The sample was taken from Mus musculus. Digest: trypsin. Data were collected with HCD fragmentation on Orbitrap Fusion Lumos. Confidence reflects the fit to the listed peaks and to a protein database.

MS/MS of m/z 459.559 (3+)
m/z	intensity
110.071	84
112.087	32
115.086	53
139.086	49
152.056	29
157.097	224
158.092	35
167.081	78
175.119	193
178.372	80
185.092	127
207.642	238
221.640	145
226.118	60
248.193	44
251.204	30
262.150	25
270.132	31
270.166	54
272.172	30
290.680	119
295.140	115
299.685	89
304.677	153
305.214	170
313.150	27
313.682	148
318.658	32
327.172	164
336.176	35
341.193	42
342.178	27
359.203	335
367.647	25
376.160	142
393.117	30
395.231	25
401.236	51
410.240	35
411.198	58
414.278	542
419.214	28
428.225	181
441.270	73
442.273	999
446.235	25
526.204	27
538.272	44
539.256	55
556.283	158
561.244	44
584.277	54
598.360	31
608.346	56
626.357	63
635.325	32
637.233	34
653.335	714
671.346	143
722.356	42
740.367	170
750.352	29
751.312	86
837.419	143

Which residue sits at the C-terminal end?
Arginine (R)

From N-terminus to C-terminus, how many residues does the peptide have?
The peptide has 9 residues.

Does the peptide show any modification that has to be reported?
Yes (a TMTpro tag on the N-terminus and phosphorylation on S6).

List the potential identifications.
{"(tmtpro)-HPSPQS(ph)PSR": "almost certain, 99%"}

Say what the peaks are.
{"b1": 442.27, "y6-H3PO4": 653.34, "a1": 414.28, "y3": 359.20, "PS-CO internal": 157.10, "y1": 175.12, "y4-H3PO4": 428.23, "cleaved tag": 305.21, "y7-H3PO4": 740.37, "y6-H3PO4^2+": 327.17, "y5-H3PO4": 556.28, "b3-H2O^2+": 304.68, "b3^2+": 313.68, "b1^2+": 221.64, "y8-H3PO4": 837.42, "y6^2+": 376.16, "PS internal": 185.09, "SPQ-H2O internal": 295.14, "y6": 751.31, "imm H": 110.07, "PS-H2O internal": 167.08, "b3": 626.36, "PQ internal": 226.12, "b3-H2O": 608.35, "b2^2+": 270.17, "y3-H2O": 341.19, "y1-NH3": 158.09, "y5-NH3": 637.23, "imm R-NH3": 112.09, "a3": 598.36, "PQS(ph) internal": 393.12, "y8-H3PO4^2+": 419.21, "SPQ internal": 313.15, "y3-NH3": 342.18, "y4": 526.20, "y2": 262.15, "y6-NH3^2+": 367.65}

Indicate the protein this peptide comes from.
Synaptopodin (Synpo, Q8CC35), residues 225 to 233.